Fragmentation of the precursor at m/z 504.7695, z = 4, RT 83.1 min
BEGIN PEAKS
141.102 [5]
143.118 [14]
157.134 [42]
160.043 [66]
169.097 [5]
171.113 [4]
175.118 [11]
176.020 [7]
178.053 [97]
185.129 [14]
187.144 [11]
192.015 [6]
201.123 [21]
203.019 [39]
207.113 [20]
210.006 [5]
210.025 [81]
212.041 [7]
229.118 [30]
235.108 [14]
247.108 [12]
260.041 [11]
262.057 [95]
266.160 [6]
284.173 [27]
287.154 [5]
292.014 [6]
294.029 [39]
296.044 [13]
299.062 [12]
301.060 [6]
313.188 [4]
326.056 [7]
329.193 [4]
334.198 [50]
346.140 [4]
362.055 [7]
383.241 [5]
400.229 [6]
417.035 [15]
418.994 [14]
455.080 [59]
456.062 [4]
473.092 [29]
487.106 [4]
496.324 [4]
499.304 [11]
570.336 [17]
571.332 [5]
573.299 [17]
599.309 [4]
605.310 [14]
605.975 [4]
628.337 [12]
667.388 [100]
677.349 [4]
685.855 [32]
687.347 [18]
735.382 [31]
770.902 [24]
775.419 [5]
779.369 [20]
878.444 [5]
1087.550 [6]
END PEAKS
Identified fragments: 157.134 a2+ | 185.129 b2+ | 266.160 y2-H2O+ | 284.173 y2+ | 313.188 b3+ | 383.241 y3+ | 496.324 y4+ | 628.337 y11++ | 677.349 y12-NH3++ | 685.855 y12++ | 735.382 y13++ | 770.902 y14++
Candidates:
1. ALQYAVDNDRSSVTLVHK 0.99
Modifications: none | Calculated monoisotopic mass: 2015.0436 Da | Error: +2.6 ppm | Intensity explained: 16% | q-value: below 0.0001 | Species: Pseudomonas aeruginosa | Stretches of unproven order: A1-L2, N8-T14, H17-K18

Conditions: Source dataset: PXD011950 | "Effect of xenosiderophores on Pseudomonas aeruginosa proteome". Sample species: Pseudomonas aeruginosa PAO1. Experimental condition: strain: PAO1; material: cell lysate; medium: iron-starvation medium. The digesting enzyme was trypsin. The instrument used was Q Exactive.